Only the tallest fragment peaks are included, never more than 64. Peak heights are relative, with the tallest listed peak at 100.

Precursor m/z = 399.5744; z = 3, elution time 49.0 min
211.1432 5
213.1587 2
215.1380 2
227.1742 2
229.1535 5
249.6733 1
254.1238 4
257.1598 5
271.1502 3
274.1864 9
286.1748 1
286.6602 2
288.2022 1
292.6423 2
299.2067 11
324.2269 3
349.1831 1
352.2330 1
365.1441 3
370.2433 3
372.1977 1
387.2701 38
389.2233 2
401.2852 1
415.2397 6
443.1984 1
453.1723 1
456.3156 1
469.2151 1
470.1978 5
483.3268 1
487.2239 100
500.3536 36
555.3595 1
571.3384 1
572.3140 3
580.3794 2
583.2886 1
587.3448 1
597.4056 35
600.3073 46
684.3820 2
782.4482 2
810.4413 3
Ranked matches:
- GGQMILPLVIR	highly likely
Formula: C54H97N15O13S; Error: -8.1 ppm; Backbone bonds with an ion: 4 of 10; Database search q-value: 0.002; Observed mass: 1195.701 Da; Termini: one end was not made by the enzyme
Ion assignments:
211.1432 5 internal LP
213.1587 2 internal LV
215.1380 2 ?
227.1742 2 internal IL
229.1535 5 ?
249.6733 1 ?
254.1238 4 ?
257.1598 5 ?
271.1502 3 ?
274.1864 9 ?
286.1748 1 ?
286.6602 2 ?
288.2022 1 y2
292.6423 2 ?
299.2067 11 y5²⁺
324.2269 3 internal ILP
349.1831 1 ?
352.2330 1 ?
365.1441 3 ?
370.2433 3 y3-NH3
372.1977 1 ?
387.2701 38 y3
389.2233 2 ?
401.2852 1 ?
415.2397 6 ?
443.1984 1 ?
453.1723 1 ?
456.3156 1 ?
469.2151 1 ?
470.1978 5 ?
483.3268 1 y4-NH3
487.2239 100 ?
500.3536 36 y4
555.3595 1 ?
571.3384 1 ?
572.3140 3 ?
580.3794 2 y5-NH3
583.2886 1 b6-NH3
587.3448 1 ?
597.4056 35 y5
600.3073 46 ?
684.3820 2 ?
782.4482 2 ?
810.4413 3 ?

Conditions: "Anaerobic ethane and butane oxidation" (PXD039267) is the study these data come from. Experimental condition: organism: enrichment culture dominated by Candidatus Alkanivorans nitratireducens; material: enrichment culture cells; treatment: butane and nitrate; time: Phase 2 (nitrite reduction after nitrate depletion); setting: anaerobic bioreactor. Peptides were produced with trypsin as the protease. Fragmentation: HCD; instrument: Q Exactive.